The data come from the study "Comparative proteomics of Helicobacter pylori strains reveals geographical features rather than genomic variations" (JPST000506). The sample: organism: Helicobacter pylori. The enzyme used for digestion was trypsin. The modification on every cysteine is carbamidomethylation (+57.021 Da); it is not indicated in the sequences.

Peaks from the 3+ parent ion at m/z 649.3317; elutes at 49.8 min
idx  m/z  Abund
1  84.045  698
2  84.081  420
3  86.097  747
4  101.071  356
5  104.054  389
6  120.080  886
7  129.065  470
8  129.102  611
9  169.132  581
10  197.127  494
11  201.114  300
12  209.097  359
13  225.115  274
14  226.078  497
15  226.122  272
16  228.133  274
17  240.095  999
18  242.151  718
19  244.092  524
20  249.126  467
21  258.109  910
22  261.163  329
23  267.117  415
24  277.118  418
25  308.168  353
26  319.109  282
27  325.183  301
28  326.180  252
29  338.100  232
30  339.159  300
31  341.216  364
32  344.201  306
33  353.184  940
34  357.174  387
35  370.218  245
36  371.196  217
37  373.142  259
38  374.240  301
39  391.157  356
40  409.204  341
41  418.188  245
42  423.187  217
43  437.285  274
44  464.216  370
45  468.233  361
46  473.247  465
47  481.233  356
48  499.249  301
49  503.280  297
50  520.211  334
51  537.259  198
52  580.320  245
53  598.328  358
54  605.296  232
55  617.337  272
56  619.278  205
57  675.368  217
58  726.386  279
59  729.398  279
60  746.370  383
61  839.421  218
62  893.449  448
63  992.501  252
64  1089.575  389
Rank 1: EQLQVQMPVFENELNK
Confidence: 99%
Alternative assignments: nothing close
PTMs: none; Matched intensity: 48%; Backbone bonds with an ion: 12 of 15; Organism: Helicobacter pylori; Order taken from the database: E1-Q2, L14-K16
Peaks accounted for:
mz,ion
374.240,y3
503.280,y4
617.337,y5
746.370,y6
893.449,y7
992.501,y8
1089.575,y9
258.109,b2
371.196,b3
499.249,b4
598.328,b5
726.386,b6
129.102,y1-H2O
240.095,b2-H2O
353.184,b3-H2O
481.233,b4-H2O
580.320,b5-H2O
839.421,b7-H2O
344.201,PVF internal
520.211,FENE internal
84.045,Imm-E-H2O
84.081,Imm-K-NH3
86.097,Imm-L/I
101.071,Imm-Q
104.054,Imm-M
120.080,Imm-F